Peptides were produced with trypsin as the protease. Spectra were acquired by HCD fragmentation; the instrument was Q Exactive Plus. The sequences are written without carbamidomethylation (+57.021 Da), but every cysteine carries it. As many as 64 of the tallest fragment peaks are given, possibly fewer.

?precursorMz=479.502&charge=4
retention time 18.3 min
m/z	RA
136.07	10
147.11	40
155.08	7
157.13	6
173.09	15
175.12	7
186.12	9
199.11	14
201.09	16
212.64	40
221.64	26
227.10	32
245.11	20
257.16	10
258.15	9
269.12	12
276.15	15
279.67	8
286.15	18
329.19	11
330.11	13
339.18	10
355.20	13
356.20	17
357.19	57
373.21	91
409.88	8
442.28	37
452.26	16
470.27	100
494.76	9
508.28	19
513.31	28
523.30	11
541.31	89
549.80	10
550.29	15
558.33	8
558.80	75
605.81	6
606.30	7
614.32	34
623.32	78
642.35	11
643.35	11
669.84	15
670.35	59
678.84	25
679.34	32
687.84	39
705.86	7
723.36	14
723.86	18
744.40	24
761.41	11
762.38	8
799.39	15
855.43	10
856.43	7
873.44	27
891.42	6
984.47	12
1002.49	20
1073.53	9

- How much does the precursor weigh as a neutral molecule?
  That works out to 1913.979 Da: (m/z − 1.00728) × 4.

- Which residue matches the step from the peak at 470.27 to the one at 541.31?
  Delta = 71.04; match: alanine (A) (residue mass 71.04).

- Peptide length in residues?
  Residue count: 17.

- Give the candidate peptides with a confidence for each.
  ERAIAEETTRAEGKPEK
Estimated probability: 99%
Competing matches: none

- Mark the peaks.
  {"y1": 147.11, "y2": 276.15, "y3": 373.21, "y5": 558.33, "y5++": 279.67, "y9++": 508.28, "y10++": 558.80, "y11++": 623.32, "y12++": 687.84, "y13++": 723.36, "b2": 286.15, "b3": 357.19, "b4": 470.27, "b5": 541.31, "b6": 670.35, "b7": 799.39, "b12++": 679.34, "y2-H2O": 258.15, "y3-H2O": 355.20, "y10-H2O++": 549.80, "y10-NH3++": 550.29, "y11-H2O++": 614.32, "y12-H2O++": 678.84, "b2-NH3": 269.12, "b3-H2O": 339.18, "b4-H2O": 452.26, "b5-H2O": 523.30, "b9-NH3": 984.47, "b11-H2O++": 605.81, "b11-NH3++": 606.30, "a3": 329.19, "a4": 442.28, "a5": 513.31, "a6": 642.35, "internal-AE-CO": 173.09, "internal-GK": 186.12, "internal-PE-CO": 199.11, "internal-AE": 201.09, "internal-PE": 227.10, "y13++ iso1": 723.86}

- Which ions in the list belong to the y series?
  y1, y2, y3, y5, y9, y10, y11, y12 and y13.

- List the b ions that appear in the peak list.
  b2, b3, b4, b5, b6, b7 and b12.

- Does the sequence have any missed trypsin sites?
  The number of missed sites is 2: after R2 and R10.

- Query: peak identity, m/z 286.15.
  Identity of m/z 286.15: b2 - the first 2 residues (ER), charge 1+.